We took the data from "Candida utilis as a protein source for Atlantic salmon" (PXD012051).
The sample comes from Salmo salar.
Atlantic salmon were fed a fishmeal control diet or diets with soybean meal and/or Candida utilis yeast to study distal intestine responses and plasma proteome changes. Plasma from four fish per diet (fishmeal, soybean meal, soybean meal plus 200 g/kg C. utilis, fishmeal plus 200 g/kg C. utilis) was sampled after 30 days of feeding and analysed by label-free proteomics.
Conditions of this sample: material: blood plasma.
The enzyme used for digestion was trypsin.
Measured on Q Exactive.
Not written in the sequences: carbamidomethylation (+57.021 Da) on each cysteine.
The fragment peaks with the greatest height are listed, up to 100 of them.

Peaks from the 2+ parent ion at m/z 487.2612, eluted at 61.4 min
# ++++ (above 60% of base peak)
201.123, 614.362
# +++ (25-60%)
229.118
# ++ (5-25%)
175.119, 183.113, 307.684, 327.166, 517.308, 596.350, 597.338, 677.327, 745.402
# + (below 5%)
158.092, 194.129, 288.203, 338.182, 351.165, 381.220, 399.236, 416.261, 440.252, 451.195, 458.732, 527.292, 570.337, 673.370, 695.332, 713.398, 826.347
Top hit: DLMPTQIR (99%)
Modified residues: none
Elemental formula: C41H72N12O13S
Explained intensity: 87%
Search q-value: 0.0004
Protein: Complement C5 isoform X1 (c5, A0A1S3PRG9)
Species: Salmo salar
Neutral mass: 972.508 Da
Peptide ends: one end was not made by the enzyme
Stretches of unproven order: D1-L2
Explained peaks: 158.092 is y1-17, 175.119 is y1, 201.123 is a2, 229.118 is b2, 288.203 is y2, 307.684 is y5^2, 327.166 is internal PTQ, 399.236 is y3-17, 416.261 is y3, 440.252 is internal PTQI, 517.308 is y4, 596.350 is y5-18, 597.338 is y5-17, 614.362 is y5, 745.402 is y6